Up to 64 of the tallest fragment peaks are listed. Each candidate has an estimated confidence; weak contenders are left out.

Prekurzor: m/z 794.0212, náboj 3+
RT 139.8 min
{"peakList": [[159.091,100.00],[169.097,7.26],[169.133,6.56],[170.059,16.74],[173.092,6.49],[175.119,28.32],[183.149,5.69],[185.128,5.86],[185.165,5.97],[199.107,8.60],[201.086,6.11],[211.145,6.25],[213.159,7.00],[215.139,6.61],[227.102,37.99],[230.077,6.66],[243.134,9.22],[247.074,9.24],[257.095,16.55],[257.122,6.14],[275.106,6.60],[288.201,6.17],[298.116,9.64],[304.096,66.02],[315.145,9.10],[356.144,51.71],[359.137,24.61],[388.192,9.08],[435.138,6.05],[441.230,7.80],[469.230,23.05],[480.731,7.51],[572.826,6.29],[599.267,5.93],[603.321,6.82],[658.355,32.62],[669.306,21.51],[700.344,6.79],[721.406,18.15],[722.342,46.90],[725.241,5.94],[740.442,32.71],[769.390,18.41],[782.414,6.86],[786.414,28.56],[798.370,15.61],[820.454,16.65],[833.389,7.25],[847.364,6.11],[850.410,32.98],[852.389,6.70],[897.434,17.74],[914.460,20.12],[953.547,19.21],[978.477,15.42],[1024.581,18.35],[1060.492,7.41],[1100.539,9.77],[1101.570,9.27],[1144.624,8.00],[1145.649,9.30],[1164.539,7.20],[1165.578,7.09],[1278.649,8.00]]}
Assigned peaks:
159.091	Imm-W
175.119	y1
247.074	b2
288.201	y2
304.096	b3
356.144	internal-PEE
435.138	b4
469.230	internal-PEEI
480.731	y8-18^2
658.355	y6-64
669.306	internal-PEEIEA
722.342	y6
786.414	y7-64
833.389	y7-17
850.410	y7
978.477	y8
1100.539	y9-64
1164.539	y9
Candidate peptides:
#1 MDGMPEEIEALWQQGTEM[+15.9949]LR [very likely, 90%]
Chemical formula: C100H158N26O35S3; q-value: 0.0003; From protein: Glutamyl-tRNA(Gln) amidotransferase subunit A (gatA, Q5LP80); Taxon: Ruegeria pomeroyi

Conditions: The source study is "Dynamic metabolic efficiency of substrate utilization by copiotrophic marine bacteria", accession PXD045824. Organisms in this study: Alteromonas macleodii and Ruegeria pomeroyi DSS-3. Sample conditions: strain: DSS-3; material: cells; medium: acetate. Protein digestion was performed with trypsin. The experiment used Orbitrap Fusion as its mass spectrometer.